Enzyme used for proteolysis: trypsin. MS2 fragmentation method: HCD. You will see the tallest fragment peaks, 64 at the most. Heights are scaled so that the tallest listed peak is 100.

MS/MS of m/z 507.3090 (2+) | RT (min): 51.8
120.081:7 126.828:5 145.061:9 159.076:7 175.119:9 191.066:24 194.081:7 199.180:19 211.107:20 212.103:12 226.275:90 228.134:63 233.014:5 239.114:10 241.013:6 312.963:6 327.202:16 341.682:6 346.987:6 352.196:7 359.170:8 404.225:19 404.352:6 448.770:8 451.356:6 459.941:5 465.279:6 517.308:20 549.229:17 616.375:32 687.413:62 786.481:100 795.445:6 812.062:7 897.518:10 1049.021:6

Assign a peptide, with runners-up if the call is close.
VQVAVLASAR - very high, 99%

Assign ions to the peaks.
159.08: int(AS); 175.12: y1; 211.11: b2-17; 228.13: b2; 327.20: b3; 404.23: y4; 448.77: y9-18(2+); 517.31: y5; 616.38: y6; 687.41: y7; 786.48: y8; 897.52: y9-17

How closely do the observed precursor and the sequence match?
Calculated m/z 507.3087 implies an error of +0.5 ppm.

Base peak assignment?
m/z 786.481 is due to y8, that is, the last 8 residues (VAVLASAR), charge 1+.

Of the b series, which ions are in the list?
b2 and b3.